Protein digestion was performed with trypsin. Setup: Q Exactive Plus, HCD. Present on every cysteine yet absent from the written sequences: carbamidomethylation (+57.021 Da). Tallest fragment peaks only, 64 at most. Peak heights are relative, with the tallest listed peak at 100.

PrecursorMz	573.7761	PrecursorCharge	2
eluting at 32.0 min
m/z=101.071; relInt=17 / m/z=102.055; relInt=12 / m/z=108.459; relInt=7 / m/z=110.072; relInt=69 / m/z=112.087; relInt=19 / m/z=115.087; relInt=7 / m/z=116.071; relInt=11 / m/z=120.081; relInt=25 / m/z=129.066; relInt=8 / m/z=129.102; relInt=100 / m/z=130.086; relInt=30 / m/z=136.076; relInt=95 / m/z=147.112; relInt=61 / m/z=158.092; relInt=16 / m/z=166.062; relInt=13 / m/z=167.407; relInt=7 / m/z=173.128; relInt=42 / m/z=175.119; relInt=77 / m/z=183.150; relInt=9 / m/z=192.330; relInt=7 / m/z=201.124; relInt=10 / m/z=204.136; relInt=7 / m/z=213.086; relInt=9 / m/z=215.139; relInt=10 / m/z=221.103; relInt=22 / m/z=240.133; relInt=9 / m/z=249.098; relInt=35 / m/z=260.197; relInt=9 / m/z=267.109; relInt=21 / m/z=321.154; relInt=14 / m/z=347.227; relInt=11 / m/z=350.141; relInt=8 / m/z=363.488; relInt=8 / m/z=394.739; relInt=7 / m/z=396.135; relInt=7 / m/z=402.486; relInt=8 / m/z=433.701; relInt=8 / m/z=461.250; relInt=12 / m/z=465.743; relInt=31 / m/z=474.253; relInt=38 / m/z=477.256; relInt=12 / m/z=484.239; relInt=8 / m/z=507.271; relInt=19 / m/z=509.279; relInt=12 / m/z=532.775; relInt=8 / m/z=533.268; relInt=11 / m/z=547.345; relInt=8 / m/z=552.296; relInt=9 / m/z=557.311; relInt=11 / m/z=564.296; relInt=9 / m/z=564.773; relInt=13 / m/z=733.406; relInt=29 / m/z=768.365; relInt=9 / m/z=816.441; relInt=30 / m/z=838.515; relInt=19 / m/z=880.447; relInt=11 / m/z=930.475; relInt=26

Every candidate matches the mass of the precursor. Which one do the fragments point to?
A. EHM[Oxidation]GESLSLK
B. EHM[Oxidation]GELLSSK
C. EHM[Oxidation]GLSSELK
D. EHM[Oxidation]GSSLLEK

It is A, EHM[Oxidation]GESLSLK. How many b and y ions does each candidate match? 7 for A, 5 for B, 5 for C and 4 for D.

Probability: 99%
Identified fragments:
y1: 147.112
y2: 260.197
y3: 347.227
y5: 547.345
y7: 733.406
y8: 880.447
b2: 267.109
y1-H2O: 129.102
y1-NH3: 130.086
y8-CH4SO: 816.441
b2-H2O: 249.098
b3-H2O: 396.135
a1: 102.055
precursor-H2O^2: 564.773
imm. H: 110.072